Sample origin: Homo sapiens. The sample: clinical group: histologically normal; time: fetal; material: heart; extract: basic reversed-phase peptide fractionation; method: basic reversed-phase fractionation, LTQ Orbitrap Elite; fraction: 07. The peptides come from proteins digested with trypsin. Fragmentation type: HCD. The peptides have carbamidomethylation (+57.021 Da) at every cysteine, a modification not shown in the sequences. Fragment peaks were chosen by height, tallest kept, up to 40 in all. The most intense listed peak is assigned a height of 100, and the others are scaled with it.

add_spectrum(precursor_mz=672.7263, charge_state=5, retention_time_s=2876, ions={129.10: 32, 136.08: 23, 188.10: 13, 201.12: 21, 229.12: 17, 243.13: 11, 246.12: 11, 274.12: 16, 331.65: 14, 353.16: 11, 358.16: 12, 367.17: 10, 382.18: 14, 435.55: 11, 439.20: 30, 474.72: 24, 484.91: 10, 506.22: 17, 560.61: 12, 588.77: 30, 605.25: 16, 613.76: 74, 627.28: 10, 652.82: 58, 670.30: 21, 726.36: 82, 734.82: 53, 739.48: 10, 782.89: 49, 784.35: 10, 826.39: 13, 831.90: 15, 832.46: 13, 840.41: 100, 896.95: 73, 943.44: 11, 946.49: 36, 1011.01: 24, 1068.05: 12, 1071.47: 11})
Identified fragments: 588.77 [y9++]; 652.82 [y10++ +K]; 435.55 [y10+++]; 726.36 [y11++ +F]; 782.89 [y12++ +I]; 840.41 [y13++ +D]; 560.61 [y13+++]; 896.95 [y14++ +I]; 946.49 [y15++ +V]; 1011.01 [y16++ +E]; 353.16 [b3 +NTH]; 382.18 [b7++]; 439.20 [b8++ +N]; 474.72 [b9++ +A]; 613.76 [b11++ +YD]; 670.30 [b12++ +L]; 734.82 [b13++ +E]; 784.35 [b14++ +V]; 605.25 [b11-NH3++]; 831.90 [b15-H2O++]; 188.10 [a2]; 201.12 [internal-DL-CO]; 229.12 [internal-DL]; 243.13 [internal-LE]; 358.16 [internal-DLE]; 136.08 [imm Y]
Rank 1: NTHATTHNAYDLEVIDIFKIEREGECQR [highly likely]
Mods: only the fixed ones
Chemical formula: C143H223N43O49S
Precursor mass error: -1.5 ppm
Cleavages seen: 13 of 27
Neutral mass: 3358.595 Da